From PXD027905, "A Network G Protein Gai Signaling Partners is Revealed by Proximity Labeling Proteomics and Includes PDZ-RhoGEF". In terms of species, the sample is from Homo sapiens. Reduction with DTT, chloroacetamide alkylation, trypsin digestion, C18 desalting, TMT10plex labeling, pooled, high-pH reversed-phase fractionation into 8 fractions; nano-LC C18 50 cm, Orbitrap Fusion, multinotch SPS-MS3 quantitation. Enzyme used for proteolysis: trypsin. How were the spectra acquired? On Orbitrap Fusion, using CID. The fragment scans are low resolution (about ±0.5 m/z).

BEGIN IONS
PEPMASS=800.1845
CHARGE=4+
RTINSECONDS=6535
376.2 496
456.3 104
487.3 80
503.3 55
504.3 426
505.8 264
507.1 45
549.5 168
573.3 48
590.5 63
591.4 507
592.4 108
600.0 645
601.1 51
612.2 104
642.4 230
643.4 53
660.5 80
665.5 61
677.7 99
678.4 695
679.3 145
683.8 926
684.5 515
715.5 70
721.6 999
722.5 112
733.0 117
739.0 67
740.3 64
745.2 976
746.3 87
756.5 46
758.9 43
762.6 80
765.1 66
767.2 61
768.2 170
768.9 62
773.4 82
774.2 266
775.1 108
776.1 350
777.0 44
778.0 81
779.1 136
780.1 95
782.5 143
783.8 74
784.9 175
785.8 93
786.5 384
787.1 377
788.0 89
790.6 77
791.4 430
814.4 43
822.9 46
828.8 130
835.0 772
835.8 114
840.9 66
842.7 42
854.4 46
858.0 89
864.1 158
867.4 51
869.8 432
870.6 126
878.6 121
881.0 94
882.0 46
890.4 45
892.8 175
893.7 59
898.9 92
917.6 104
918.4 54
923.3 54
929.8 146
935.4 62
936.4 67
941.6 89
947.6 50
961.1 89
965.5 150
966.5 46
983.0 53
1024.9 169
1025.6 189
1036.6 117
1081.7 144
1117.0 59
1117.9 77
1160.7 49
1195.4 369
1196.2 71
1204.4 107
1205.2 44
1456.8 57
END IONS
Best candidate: (+229.16)-RTPNNVVSTPAPSPDASQLASSLSSQK(+229.16)
Est. probability: 99%
Theoretical neutral mass: 3196.7094 Da
Backbone bonds with an ion: 16 of 26
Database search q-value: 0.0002
Protein: LIM domain only protein 7 (LMO7, Q8WWI1)
Residues: 948-974
Precursor neutral mass: 3196.709 Da
Stretches of unproven order: R1-V6, P10-A11, P12-A16
Assignments: 376.2 -> y1, 504.3 -> y2, 591.4 -> y3, 678.4 -> y4, 791.4 -> y5, 878.6 -> y6, 965.5 -> y7, 1036.6 -> y8, 456.3 -> b6(2+), 505.8 -> b7(2+), 549.5 -> b8(2+), 600.0 -> b9(2+), 683.8 -> b11(2+), 917.6 -> b16(2+), 961.1 -> b17(2+), 1024.9 -> b18(2+), 1081.7 -> b19(2+), 1117.0 -> b20(2+), 1160.7 -> b21(2+), 1204.4 -> b22(2+), 573.3 -> y3-18, 660.5 -> y4-18, 947.6 -> y7-18, 487.3 -> b2 or y2-17, 776.1 -> y13(2+) or b13(2+), 592.4 -> y3+i, 679.3 -> y4+i, 966.5 -> y7+i